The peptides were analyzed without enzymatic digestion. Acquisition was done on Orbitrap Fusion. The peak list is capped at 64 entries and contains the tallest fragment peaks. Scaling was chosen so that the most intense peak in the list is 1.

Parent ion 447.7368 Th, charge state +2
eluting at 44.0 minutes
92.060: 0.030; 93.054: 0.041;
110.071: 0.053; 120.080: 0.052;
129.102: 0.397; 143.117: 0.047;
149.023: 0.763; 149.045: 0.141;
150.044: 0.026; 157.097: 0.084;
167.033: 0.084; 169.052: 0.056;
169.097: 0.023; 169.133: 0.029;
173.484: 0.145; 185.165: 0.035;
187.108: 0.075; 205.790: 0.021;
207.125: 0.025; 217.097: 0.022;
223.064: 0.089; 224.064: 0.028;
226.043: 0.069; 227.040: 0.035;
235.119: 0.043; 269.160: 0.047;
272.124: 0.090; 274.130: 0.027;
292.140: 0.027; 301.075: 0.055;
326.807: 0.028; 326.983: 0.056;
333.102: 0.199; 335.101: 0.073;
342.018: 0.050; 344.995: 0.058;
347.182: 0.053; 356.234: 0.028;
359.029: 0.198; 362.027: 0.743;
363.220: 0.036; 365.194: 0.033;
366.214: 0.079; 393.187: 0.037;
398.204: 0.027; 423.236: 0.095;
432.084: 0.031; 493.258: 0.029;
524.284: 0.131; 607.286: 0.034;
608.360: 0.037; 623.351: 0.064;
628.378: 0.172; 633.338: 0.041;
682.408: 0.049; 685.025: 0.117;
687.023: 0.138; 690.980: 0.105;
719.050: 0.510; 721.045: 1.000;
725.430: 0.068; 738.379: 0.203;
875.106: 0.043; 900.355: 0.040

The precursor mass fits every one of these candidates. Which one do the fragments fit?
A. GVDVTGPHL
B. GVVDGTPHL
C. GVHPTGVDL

GVDVTGPHL, choice A. Counting the matched b and y ions gives 8 for A, 5 for B and 2 for C.

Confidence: firm
Labelled peaks:
* 269.160 = y2 +HL
* 366.214 = y3 +P
* 423.236 = y4 +G
* 524.284 = y5 +T
* 623.351 = y6 +V
* 738.379 = y7 +D
* 157.097 = b2 +GV
* 272.124 = b3 +D
* 129.102 = a2
* 110.071 = immonium H